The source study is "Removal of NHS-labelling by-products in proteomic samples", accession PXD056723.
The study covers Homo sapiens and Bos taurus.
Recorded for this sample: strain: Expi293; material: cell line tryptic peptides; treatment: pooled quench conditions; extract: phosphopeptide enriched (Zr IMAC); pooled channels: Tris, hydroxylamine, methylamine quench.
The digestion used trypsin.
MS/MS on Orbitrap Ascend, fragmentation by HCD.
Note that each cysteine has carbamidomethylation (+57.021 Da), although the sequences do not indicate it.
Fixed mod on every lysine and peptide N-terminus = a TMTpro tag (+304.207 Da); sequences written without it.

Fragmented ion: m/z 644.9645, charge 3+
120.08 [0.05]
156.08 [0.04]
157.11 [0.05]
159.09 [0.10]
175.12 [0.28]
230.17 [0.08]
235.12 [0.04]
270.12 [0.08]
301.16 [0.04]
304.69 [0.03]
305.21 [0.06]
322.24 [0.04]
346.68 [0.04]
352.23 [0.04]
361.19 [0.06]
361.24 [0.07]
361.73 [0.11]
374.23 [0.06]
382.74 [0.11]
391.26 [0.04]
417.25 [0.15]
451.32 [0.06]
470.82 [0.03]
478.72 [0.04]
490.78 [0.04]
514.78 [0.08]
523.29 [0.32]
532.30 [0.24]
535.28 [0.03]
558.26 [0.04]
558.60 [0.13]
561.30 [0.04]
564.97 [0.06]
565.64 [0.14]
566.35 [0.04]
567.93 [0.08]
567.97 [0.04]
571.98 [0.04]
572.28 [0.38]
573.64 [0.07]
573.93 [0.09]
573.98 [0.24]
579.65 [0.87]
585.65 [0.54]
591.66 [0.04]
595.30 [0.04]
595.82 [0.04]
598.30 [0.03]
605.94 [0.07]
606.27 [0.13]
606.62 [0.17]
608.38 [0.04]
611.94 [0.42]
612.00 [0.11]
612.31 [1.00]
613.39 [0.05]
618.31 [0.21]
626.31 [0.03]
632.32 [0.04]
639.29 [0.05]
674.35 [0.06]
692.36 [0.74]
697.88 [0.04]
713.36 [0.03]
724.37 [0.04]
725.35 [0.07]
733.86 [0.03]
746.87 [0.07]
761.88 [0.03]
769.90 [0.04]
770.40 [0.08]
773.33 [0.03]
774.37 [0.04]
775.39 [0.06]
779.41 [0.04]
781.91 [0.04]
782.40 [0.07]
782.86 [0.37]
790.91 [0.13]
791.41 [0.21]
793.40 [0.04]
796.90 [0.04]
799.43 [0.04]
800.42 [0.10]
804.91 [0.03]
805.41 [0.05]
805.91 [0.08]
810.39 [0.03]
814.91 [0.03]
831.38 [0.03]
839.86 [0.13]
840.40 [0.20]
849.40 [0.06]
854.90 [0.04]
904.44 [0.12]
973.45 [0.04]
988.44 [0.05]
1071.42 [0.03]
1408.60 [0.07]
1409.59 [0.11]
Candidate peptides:
1. FRRS(ph)ET(ph)PPHWR	near certain
PTMs: phosphorylation on S4 and phosphorylation on T6; Elemental formula: C74[13C]7H124N24[15N]2O25P2; Theoretical neutral mass: 1931.8882 Da; Explained intensity: 31%; Cleavages seen: 6 of 10; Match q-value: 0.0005; Observed mass: 1931.872 Da
Assignments: prec-H3PO4+++ 612.31; y5+ 692.36; b6-H3PO4++ 572.28; y1+ 175.12; b4-H3PO4++ 417.25; y7-H3PO4+ 904.44; b3++ 382.74; W immonium 159.09; b3-NH3++ 374.23; y6-H3PO4+ 775.39; intact tag 305.21; y2+ 361.19; F immonium 120.08; prec-NH3+++ 639.29; y1-H2O+ 157.11; b2+ 608.38; y5++ 346.68; y4+ 595.30; y8-H3PO4+ 1071.42; b2++ 304.69